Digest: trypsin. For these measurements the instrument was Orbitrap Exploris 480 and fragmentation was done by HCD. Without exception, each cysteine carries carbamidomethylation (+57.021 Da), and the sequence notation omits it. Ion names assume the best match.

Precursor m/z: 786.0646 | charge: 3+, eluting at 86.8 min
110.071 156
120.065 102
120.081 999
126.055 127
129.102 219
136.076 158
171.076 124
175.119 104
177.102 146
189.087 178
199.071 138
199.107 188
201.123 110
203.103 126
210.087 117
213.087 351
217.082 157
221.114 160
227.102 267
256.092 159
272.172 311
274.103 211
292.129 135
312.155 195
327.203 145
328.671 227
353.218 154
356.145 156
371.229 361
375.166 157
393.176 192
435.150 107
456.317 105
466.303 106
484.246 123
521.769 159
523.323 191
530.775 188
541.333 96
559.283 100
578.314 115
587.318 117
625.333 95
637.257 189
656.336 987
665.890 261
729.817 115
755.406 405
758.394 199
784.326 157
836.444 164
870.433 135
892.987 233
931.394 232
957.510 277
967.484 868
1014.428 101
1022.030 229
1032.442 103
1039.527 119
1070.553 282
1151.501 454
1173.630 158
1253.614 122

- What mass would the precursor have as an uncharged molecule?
  2355.172 Da, where the mass equals 3 times (m/z − 1.00728).

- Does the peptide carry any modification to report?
  No, none to report.

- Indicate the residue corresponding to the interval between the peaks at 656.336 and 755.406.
  The two peaks differ by 99.070; this matches valine (V), residue mass 99.068.

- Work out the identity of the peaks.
  y1 at 175.119 | y2 at 272.172 | y5 at 559.283 | y6 at 656.336 | y6^2 at 328.671 | y7 at 755.406 | y8 at 870.433 | y9 at 967.484 | y9^2 at 484.246 | y15^2 at 758.394 | y16^2 at 836.444 | y17^2 at 892.987 | y18^2 at 957.510 | y19^2 at 1022.030 | y20^2 at 1070.553 | b2 at 217.082 | b2-H2O at 199.071 | a2 at 189.087 | internal PDV at 312.155 | internal PEE at 356.145 | internal PEELR at 625.333

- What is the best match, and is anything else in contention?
  - ESPEELRPPGPSLPDVPGTEPR, probability 99%

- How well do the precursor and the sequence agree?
  The theoretical value, m/z 786.0642, yields a relative error of +0.6 ppm.

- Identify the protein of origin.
  Reticulon (RTN1, E1BP30), residues 138 to 159.

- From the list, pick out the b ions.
  b2.